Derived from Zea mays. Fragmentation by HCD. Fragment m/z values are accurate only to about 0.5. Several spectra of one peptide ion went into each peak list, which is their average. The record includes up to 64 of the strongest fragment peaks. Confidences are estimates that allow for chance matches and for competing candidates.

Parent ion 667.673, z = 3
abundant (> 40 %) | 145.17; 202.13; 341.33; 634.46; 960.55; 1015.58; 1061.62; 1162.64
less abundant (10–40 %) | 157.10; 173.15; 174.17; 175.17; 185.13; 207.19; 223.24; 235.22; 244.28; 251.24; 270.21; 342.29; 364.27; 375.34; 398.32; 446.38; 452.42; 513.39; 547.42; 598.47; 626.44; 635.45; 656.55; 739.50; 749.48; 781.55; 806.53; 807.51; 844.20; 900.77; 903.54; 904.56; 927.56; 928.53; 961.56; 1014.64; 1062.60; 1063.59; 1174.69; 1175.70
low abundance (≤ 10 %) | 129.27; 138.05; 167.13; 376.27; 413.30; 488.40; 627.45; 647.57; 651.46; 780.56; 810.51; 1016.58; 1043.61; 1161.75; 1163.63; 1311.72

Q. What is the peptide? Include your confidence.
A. SNLDFLHITGPGDSTASLR (confidence 0.99)

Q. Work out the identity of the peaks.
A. 175.17 (y1), 375.34 (y3), 446.38 (y4), 547.42 (y5), 634.46 (y6), 749.48 (y7), 806.53 (y8), 903.54 (y9), 452.42 (y9(2+)), 960.55 (y10), 1061.62 (y11), 1174.69 (y12), 1311.72 (y13), 656.55 (y13(2+)), 844.20 (y16(2+)), 900.77 (y17(2+)), 202.13 (b2), 598.47 (b11(2+)), 157.10 (y1-18), 1043.61 (y11-18), 647.57 (y13-18(2+)), 185.13 (b2-17), 413.30 (b4-17), 810.51 (b7-17), 635.45 (y6+i), 807.51 (y8+i), 904.56 (y9+i), 961.56 (y10+i), 1062.60 (y11+i), 1175.70 (y12+i)

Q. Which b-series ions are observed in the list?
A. b2 and b11.

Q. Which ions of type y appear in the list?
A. y1, y3, y4, y5, y6, y7, y8, y9, y10, y11, y12, y13, y16 and y17.

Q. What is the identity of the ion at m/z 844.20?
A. The peak at m/z 844.20 is the ion y16(2+), which here means the last 16 residues (DFLHITGPGDSTASLR), charge 2+.